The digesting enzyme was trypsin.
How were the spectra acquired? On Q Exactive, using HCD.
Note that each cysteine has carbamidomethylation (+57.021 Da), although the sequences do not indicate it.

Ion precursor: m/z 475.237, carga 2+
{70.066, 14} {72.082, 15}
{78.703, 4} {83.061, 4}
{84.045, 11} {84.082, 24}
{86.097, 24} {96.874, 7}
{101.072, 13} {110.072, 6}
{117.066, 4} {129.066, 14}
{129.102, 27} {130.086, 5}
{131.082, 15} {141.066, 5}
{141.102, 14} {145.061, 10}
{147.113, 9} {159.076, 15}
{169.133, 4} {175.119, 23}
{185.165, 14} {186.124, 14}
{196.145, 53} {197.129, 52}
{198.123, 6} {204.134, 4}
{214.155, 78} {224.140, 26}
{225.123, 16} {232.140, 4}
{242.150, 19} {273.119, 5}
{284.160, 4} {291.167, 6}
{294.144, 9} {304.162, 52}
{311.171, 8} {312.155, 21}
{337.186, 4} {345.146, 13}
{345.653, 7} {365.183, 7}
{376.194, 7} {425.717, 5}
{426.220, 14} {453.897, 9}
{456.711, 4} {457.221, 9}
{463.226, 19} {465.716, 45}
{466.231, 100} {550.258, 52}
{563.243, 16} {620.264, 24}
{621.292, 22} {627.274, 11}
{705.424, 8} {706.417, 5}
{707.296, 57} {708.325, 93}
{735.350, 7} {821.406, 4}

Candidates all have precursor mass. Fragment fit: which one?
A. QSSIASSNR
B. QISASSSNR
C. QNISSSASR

B
Matched b and y ion counts: 4 for A, 8 for B and 2 for C.

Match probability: 99%
Peak identities: 175.119 (y1), 376.194 (y3), 463.226 (y4), 550.258 (y5), 621.292 (y6), 708.325 (y7), 821.406 (y8), 242.150 (b2), 224.140 (b2-18), 225.123 (b2-17), 311.171 (b3-18), 312.155 (b3-17), 101.072 (a1), 214.155 (a2), 466.231 (p-18^2), 131.082 (internal SA-28), 141.066 (internal SA-18), 159.076 (internal SA), 84.045 (imm(Q-17)), 86.097 (imm(L/I))